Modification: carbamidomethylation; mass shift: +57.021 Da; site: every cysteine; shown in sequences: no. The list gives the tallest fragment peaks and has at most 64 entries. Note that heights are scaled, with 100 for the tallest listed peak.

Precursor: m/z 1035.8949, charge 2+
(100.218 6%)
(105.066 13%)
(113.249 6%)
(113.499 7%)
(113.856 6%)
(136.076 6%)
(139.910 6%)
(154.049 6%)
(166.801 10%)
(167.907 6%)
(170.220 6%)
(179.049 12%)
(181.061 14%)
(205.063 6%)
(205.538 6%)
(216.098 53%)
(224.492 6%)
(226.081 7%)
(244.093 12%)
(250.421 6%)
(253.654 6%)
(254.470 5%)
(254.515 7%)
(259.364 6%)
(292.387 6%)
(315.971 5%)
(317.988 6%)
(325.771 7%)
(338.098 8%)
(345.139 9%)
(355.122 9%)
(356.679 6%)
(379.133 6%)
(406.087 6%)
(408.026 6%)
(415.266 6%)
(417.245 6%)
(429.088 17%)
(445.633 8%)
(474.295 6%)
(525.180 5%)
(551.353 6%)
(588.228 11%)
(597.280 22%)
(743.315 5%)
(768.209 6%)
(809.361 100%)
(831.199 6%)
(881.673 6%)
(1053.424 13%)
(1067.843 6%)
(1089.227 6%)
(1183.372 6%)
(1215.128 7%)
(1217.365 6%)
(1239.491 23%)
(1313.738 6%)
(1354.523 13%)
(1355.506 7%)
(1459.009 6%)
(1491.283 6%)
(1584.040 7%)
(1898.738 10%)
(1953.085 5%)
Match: SQENEEDGEEDPDRYVC
Est. probability: 99%
Calculated mass: 2069.7756 Da | Precursor mass error: -0.2 ppm | Matched intensity: 44% | Bond coverage: 9 of 16 | Organism: Homo sapiens
Marked peaks: y1 = 179.049 | y4 = 597.280 | y6 = 809.361 | y8 = 1053.424 | y10 = 1239.491 | y11 = 1354.523 | b2 = 216.098 | b3 = 345.139 | b5 = 588.228 | internal EN-H2O = 226.081 | internal EN = 244.093 | Y immonium = 136.076

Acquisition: The sample was taken from Homo sapiens. MS2 fragmentation method: HCD.